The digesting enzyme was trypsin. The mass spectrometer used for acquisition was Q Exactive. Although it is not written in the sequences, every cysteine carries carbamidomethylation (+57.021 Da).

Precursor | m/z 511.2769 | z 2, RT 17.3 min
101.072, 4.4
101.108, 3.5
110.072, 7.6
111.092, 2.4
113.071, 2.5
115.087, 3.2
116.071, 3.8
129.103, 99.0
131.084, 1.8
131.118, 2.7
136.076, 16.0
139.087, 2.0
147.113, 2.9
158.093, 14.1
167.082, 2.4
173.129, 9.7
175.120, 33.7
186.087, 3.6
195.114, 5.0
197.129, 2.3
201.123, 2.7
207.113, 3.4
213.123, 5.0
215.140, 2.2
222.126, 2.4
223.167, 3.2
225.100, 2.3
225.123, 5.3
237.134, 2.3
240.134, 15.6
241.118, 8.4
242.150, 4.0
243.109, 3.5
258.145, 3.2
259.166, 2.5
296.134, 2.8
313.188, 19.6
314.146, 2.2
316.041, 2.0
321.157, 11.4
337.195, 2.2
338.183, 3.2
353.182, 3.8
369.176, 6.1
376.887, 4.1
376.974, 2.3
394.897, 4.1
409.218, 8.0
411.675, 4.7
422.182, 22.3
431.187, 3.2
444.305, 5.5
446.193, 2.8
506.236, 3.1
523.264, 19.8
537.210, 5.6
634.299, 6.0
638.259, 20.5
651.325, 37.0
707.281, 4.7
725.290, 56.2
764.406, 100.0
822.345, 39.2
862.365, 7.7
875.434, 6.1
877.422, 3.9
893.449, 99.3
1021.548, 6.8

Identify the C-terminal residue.
R, that is, arginine.

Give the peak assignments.
mz,ion
175.120,y1 +R
338.183,y2 +Y
409.218,y3 +A
523.264,y4 +N
651.325,y5 +Q
764.406,y6 +L
893.449,y7 +E
258.145,b2 +KE
158.093,y1-17
321.157,y2-17
506.236,y4-17
634.299,y5-17
875.434,y7-18
240.134,b2-18
241.118,b2-17
101.108,a1
1021.548,prec
186.087,int(NA)
242.150,int(LQ)
243.109,int(QN)
314.146,int(QNA)
101.072,immonium Q
136.076,immonium Y

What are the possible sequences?
#1 KELQNAYR (prob. 0.99)

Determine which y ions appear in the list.
y1, y2, y3, y4, y5, y6 and y7.

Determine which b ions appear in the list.
b2.

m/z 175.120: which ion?
The annotation at m/z 175.120 is y1, which stands for the last residue (R), charge 1+.